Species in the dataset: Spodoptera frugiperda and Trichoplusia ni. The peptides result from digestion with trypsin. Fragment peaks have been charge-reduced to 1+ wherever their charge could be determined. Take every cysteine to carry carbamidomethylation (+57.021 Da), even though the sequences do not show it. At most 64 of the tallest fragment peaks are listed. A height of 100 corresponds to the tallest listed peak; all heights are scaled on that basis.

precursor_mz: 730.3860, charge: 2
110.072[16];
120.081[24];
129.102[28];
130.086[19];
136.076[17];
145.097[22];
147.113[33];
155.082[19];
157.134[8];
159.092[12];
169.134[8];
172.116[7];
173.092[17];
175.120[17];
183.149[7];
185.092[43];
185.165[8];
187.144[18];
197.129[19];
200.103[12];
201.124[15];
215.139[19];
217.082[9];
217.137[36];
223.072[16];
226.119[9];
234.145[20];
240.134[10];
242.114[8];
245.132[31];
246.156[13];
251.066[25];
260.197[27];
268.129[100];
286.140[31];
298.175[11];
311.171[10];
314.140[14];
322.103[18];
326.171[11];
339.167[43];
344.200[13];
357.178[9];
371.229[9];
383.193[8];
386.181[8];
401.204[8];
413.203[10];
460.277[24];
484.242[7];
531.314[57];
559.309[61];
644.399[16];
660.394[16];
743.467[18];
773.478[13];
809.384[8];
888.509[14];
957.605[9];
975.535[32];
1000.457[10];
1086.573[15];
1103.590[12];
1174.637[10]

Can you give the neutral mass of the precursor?
1458.757 Da. Working: subtract the proton mass 1.00728 from the m/z, then multiply by 2.

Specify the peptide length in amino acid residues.
It has 14 residues.

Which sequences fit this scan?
{"[Acetyl]-AATAQSDLSIAELK": "high"}

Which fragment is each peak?
268.129: b(3)-18
185.092: b(2)
339.167: b(4)-18
147.113: y(1)
975.535: y(9)
286.140: b(3)
129.102: y(1)-18
260.197: y(2)
460.277: y(4)
130.086: y(1)-17
660.394: y(6)
1086.573: y(10)-17
888.509: y(8)
773.478: y(7)
1103.590: y(10)
1174.637: y(11)
371.229: y(3)-18
357.178: b(4)
401.204: int(SIAE)